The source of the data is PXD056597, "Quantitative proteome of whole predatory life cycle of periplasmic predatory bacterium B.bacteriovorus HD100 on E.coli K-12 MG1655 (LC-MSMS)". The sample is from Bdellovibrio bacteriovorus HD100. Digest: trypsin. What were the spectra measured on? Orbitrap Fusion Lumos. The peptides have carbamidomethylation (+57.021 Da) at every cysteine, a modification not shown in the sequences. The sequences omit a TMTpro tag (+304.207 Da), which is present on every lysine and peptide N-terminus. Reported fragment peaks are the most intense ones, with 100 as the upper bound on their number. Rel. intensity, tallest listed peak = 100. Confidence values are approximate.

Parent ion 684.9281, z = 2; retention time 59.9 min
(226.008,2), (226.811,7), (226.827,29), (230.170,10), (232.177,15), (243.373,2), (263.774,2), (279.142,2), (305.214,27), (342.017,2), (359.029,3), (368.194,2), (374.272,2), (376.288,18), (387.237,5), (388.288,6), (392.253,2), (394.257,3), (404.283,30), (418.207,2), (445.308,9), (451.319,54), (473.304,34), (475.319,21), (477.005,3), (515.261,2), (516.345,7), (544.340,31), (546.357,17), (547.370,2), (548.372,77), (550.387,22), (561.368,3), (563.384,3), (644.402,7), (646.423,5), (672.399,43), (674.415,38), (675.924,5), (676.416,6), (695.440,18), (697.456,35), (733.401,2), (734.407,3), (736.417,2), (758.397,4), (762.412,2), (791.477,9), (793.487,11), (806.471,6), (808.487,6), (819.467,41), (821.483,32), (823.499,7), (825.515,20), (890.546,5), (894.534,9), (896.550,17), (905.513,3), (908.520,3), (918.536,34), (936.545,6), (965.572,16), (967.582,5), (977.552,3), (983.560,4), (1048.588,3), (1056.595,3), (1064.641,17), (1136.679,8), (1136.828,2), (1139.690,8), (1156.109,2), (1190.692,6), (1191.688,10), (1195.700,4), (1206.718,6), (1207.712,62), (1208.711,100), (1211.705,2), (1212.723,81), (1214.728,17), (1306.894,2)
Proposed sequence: VAAQFPK
Estimated confidence: low, 55%
Next best: PAAQFVK [low, 40%]
Neutral mass: 1367.842 Da
Fragment ions for the first candidate: 305.21: whole tag, 376.29: a1+, 404.28: b1+, 418.21: internal-AAQF, 451.32: y1+, 475.32: b2+, 546.36: b3+, 548.37: y2+, 646.42: a4+, 674.42: b4+, 675.92: precursor-H2O++, 676.42: precursor-NH3++, 695.44: y3+, 793.49: a5+, 806.47: y4-NH3+, 821.48: b5+, 823.50: y4+, 890.55: a6+, 894.53: y5+, 918.54: b6+, 965.57: y6+